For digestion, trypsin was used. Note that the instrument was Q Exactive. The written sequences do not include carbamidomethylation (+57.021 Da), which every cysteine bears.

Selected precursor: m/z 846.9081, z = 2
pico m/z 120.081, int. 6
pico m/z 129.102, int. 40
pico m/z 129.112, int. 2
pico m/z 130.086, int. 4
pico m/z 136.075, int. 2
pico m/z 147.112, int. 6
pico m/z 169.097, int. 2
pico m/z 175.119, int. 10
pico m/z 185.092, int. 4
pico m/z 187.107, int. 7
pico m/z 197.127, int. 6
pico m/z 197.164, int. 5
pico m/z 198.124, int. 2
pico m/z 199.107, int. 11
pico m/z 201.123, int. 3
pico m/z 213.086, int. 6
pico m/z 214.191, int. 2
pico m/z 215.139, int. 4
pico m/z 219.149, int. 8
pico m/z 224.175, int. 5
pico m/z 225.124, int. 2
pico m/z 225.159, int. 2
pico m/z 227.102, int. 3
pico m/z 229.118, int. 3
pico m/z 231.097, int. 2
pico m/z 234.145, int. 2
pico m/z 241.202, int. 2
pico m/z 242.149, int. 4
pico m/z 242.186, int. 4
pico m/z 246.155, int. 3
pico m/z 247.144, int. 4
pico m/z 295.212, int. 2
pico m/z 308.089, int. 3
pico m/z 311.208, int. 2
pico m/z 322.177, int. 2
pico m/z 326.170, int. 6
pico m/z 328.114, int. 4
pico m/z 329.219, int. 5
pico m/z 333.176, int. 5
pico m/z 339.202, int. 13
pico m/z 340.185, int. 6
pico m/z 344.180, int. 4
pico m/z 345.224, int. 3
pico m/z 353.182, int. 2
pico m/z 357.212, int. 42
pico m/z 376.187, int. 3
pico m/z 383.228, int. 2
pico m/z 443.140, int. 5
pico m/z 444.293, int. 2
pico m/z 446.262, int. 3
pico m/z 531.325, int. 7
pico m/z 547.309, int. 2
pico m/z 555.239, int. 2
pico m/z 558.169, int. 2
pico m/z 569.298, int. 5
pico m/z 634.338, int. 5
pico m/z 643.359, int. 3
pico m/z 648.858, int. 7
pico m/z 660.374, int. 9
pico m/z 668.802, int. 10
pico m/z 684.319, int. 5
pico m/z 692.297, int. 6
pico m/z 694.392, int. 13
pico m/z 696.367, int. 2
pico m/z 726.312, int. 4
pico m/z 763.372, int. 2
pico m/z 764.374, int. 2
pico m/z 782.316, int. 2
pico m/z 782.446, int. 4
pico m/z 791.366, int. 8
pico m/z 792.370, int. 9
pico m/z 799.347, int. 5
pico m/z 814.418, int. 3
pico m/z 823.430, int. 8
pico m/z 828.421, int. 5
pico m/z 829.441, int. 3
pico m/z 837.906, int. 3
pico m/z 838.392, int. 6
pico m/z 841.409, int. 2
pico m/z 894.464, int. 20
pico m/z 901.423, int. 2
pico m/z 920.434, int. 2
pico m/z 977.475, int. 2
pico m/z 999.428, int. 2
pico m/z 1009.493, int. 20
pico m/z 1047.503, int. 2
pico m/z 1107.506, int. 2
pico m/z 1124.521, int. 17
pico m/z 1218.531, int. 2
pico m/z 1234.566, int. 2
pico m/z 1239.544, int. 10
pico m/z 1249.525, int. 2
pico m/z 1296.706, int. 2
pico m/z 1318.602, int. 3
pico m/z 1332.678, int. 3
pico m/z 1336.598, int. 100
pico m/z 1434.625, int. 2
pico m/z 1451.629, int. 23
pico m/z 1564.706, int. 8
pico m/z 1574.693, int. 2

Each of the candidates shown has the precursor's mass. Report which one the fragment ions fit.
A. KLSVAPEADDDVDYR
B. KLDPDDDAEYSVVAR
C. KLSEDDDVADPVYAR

KLDPDDDAEYSVVAR, listed as B.

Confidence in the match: 0.99
Annotated peaks: 175.119 [y1]; 246.155 [y2]; 345.224 [y3]; 444.293 [y4]; 531.325 [y5]; 694.392 [y6]; 823.430 [y7]; 894.464 [y8]; 1009.493 [y9]; 1124.521 [y10]; 1239.544 [y11]; 1336.598 [y12]; 668.802 [y12++]; 1451.629 [y13]; 726.312 [y13++]; 1564.706 [y14]; 242.186 [b2]; 357.212 [b3]; 569.298 [b5]; 684.319 [b6]; 799.347 [b7]; 999.428 [b9]; 1249.525 [b11]; 1318.602 [y12-H2O]; 224.175 [b2-H2O]; 225.159 [b2-NH3]; 339.202 [b3-H2O]; 340.185 [b3-NH3]; 782.316 [b7-NH3]; 214.191 [a2]; 329.219 [a3]; 837.906 [parent-H2O++]; 838.392 [parent-NH3++]; 169.097 [internal SV-H2O]; 185.092 [internal DP-CO]; 187.107 [internal SV]; 201.123 [internal LD-CO]; 213.086 [internal DP]; 229.118 [internal LD]; 326.170 [internal LDP]; 328.114 [internal DPD]; 443.140 [internal DPDD]; 129.112 [R immonium]; 136.075 [Y immonium]